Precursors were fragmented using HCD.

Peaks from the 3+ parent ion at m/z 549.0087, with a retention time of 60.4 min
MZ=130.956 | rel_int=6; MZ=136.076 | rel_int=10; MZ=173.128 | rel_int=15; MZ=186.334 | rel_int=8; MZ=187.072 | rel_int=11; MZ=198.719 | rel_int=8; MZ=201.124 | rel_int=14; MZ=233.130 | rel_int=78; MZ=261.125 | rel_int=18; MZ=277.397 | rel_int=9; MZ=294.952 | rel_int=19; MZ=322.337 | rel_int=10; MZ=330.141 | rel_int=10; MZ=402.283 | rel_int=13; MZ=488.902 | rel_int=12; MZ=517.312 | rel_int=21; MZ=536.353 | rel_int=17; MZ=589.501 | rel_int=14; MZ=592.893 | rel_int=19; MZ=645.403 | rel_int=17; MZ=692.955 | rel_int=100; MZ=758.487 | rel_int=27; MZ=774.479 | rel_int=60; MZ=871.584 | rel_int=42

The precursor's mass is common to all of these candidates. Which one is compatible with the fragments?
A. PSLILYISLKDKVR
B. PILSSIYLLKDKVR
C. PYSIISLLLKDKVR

Choice C (PYSIISLLLKDKVR). b and y ions matched: 5 for A, 6 for B and 10 for C.

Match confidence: high, 99%
Fragment ions: 402.283 [y3 +KVR] | 517.312 [y4 +D] | 645.403 [y5 +K] | 758.487 [y6 +L] | 871.584 [y7 +L] | 536.353 [y9^2 +SL] | 592.893 [y10^2 +I] | 692.955 [y12^2 +SI] | 774.479 [y13^2 +Y] | 261.125 [b2 +PY] | 330.141 [b3-H2O] | 233.130 [a2] | 173.128 [internal SI-CO] | 201.124 [internal SI] | 136.076 [Imm-Y]